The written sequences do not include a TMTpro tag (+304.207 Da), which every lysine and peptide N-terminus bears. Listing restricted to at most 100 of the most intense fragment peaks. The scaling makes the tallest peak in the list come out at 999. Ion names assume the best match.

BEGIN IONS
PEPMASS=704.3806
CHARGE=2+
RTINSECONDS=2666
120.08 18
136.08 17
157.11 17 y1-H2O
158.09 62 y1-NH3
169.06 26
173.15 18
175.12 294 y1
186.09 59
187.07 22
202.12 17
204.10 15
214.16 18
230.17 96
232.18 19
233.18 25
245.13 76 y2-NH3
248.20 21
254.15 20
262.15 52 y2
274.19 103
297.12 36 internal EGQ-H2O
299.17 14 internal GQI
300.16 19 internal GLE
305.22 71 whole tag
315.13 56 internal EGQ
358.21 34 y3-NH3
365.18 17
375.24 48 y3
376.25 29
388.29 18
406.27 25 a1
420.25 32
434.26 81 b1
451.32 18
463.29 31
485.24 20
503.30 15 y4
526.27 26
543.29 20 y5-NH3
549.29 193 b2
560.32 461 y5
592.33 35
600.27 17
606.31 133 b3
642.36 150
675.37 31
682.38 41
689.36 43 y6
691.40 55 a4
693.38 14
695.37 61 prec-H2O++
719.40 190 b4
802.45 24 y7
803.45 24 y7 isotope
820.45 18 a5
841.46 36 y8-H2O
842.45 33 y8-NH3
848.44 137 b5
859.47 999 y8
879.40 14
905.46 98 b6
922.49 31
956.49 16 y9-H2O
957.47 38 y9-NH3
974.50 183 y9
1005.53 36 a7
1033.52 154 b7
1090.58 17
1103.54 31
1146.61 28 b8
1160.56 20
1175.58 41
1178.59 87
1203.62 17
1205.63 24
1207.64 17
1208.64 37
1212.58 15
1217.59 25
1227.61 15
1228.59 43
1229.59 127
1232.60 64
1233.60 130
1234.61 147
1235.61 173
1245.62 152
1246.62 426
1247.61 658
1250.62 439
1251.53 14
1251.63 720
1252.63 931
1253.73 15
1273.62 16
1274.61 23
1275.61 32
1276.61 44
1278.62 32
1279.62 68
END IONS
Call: EDGLEGQISR
Certainty: almost certain
Lower-ranked matches: none
Modified residues: only the fixed ones
Chemical formula: C52[13C]7H99N15[15N]2O22
Explained intensity: 41%
Cleavages seen: 9 of 9
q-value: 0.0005
Source protein: N-terminal EF-hand calcium-binding protein 2 (Necab2, Q91ZP9)

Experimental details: Organism(s): Mus musculus. Neocortex tissue fractions run on short gels, in-gel trypsin digestion, TMT 18-plex labelling, pooling, basic pH reverse phase fractionation, nano C18 LC-MS/MS (90 min gradient) in data-dependent HCD mode on an Orbitrap. Experimental condition: run type: fraction series; material: neocortex; fraction: basic pH fraction 20. Proteolytic enzyme: trypsin. Note that the data were acquired on Orbitrap Exploris 480 with HCD fragmentation.